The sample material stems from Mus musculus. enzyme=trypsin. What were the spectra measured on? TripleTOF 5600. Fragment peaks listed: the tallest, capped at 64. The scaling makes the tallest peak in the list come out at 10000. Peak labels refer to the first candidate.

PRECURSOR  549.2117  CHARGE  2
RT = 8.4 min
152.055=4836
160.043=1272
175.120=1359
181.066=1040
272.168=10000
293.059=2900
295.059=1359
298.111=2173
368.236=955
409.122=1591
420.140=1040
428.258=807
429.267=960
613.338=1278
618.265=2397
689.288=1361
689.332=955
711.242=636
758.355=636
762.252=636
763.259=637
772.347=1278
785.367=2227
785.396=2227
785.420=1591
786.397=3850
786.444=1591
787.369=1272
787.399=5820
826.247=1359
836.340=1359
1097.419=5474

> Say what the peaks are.
- 272.168: y2
- 1097.419: parent
- 618.265: y5
- 409.122: b3
- 175.120: y1
- 826.247: b7
- 836.340: y7
- 762.252: b7-CH4SO

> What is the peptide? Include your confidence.
NM[Oxidation]M[Oxidation]AAC[Carbamidomethyl]DPR [very high]

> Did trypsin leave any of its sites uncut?
It has none.

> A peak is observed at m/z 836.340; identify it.
That's y7 at m/z 836.340, in other words the last 7 residues (MAACDPR), charge 1+.

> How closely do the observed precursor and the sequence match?
Referenced to the computed m/z of 549.2123, the error is -1.0 ppm.